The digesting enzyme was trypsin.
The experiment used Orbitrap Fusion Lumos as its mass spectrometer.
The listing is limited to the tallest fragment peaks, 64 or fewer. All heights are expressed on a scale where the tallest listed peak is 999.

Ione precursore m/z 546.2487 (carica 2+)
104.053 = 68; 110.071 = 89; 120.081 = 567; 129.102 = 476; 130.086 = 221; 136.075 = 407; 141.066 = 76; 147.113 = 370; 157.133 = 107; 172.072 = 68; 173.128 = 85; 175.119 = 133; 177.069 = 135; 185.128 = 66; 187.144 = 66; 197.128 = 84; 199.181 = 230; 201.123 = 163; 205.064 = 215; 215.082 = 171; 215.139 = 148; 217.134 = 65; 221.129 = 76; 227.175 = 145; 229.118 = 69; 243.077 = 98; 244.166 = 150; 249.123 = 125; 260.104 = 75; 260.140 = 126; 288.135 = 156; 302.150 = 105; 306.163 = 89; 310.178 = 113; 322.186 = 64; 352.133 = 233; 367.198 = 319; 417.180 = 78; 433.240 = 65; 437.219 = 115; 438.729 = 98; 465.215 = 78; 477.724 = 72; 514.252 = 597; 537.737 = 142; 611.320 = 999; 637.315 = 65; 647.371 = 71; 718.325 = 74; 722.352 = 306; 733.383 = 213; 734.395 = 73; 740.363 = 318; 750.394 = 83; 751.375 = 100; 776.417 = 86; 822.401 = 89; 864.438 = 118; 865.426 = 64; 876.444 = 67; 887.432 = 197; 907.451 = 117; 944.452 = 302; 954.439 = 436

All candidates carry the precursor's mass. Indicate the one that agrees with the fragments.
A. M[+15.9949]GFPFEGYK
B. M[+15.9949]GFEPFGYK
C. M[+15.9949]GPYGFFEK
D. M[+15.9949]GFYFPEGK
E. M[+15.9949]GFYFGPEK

B, peptide M[+15.9949]GFEPFGYK. How many b and y ions does each candidate match? 8 for A, 10 for B, 4 for C, 6 for D and 6 for E.

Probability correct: 99%
Peak identities: y5 611.320; parent-CH4SO^2 514.252; immonium F 120.081; y1-H2O 129.102; immonium Y 136.075; y1 147.113; y3 367.198; y6 740.363; y6-H2O 722.352; y8 944.452; b3 352.133; y1-NH3 130.086; b2 205.064; y7 887.432; b3-CH4SO 288.135; parent-NH3^2 537.737; a2 177.069; y4-NH3^2 249.123; y2 310.178; int(PFG) 302.150; y5^2 306.163; b4-CH4SO 417.180; int(PFGY) 465.215; b2-CH4SO 141.066; b7-CH4SO 718.325; immonium M 104.053